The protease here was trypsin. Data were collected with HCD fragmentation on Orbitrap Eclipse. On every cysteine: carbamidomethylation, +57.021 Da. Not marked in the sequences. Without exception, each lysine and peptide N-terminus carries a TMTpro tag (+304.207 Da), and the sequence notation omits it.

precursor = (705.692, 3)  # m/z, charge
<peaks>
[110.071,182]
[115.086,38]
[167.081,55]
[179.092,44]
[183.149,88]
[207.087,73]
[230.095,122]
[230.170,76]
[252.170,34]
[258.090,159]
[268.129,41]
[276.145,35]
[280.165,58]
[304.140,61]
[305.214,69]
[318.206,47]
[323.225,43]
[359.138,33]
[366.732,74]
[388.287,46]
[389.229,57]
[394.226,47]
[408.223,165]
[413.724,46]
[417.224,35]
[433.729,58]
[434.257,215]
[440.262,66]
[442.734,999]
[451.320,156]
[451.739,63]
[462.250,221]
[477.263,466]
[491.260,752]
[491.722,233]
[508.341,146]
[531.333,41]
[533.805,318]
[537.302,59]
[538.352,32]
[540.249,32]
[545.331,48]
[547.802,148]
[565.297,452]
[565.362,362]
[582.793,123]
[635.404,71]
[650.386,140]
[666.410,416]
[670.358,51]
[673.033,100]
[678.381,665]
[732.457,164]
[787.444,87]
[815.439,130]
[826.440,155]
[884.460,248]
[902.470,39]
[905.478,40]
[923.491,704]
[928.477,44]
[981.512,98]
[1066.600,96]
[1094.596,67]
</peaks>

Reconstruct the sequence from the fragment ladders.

The neutral mass is 2114.054 Da for the 3+ precursor at m/z 705.692.

The y ladder begins at 19.018 (water plus a proton) and is read from the C-terminus:
y1 451.320: +432.302 = K(+304.21)
y2 508.341: +57.021 = G
y3 565.362: +57.021 = G
y4 666.410: +101.048 = T
y5 826.440: +160.030 = C(+57.02)
y6 923.491: +97.051 = P
Step from the final y ion to the whole peptide (MH+): 1191.57 = a gap, left open

b ions in order from the N-terminus, measured from a proton (1.007):
b1 434.257: +433.250 = E with the terminal +304.21
b2 565.297: +131.040 = M
b3 678.381: +113.084 = L/I
b4 815.439: +137.058 = H

The complement of y 923.491 lies 377.14 from b 815.439: a gap, left open

These singly charged ions give only part of the sequence: EMLH[gap 377.14]PCTGGK. Leu and Ile weigh the same, so both are written L.

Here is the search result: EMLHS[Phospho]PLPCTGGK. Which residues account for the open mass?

377.14 = S[Phospho]PL (calculated 377.135)
The peptide's calculated mass is 2114.055 Da.

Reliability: near certain
Ions assigned:
ion	m/z
b5-H3PO4^2+	442.734
b6-H3PO4^2+	491.260
y6	923.491
b3	678.381
b2	565.297
y4	666.410
y3	565.362
b5-H3PO4	884.460
b5^2+	491.722
y6^2+	462.250
b1	434.257
immonium H	110.071
b4^2+	408.223
int PC	258.090
y1	451.320
y5	826.440
b7-H3PO4^2+	547.802
y2	508.341
a3	650.386
b4	815.439
int PC-CO	230.095
parent-H3PO4^3+	673.033
b6-H3PO4	981.512
a4	787.444
tag ion	305.214
b7-H3PO4	1094.596
a2	537.302
y10-H3PO4^2+	670.358
y5^2+	413.724
y6-H2O	905.478
int PCT	359.138
b6^2+	540.249